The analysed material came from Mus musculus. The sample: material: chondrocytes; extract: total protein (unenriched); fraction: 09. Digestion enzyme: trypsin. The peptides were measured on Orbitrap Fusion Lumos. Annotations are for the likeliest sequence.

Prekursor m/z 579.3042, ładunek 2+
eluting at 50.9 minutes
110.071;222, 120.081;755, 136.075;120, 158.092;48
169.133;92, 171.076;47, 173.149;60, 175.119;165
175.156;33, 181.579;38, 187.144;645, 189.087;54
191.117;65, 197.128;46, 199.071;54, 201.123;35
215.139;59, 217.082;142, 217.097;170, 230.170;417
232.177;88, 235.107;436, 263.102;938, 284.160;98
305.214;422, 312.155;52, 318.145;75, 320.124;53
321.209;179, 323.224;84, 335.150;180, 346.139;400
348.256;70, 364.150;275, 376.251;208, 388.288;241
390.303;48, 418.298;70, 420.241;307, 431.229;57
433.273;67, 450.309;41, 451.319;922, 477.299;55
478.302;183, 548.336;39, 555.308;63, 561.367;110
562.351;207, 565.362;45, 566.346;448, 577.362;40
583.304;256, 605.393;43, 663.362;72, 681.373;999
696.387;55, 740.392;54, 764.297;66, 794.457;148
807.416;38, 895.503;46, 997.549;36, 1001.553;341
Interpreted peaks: y1 +K[+304.2071] 451.319, y2 +D 566.346, y3 +D 681.373, y4 +I 794.457, y5 +T 895.503, b2 +FD 263.102, b3 +T 364.150, y2-H2O 548.336, y3-H2O 663.362, b3-H2O 346.139, a2 235.107, TI-CO internal 187.144, DT-CO internal 189.087, TI-H2O internal 197.128, DT-H2O internal 199.071, TI internal 215.139, DT internal 217.082, Imm-F 120.081, whole tag 305.214
Peptide call: FDTIDDK[+304.2071] - 0.98
Modifications: a TMTpro tag on K7 | Molecular formula: C45[13C]7H81N9[15N]2O18 | Calculated monoisotopic mass: 1156.5937 Da | Matched intensity: 58% | Bond coverage: 5 of 6 | Source protein: Signal recognition particle receptor subunit alpha (Srpra, Q9DBG7) | Location: 588-594 | Organism: Mus musculus | Measured neutral mass: 1156.594 Da | Order taken from the database: F1-D2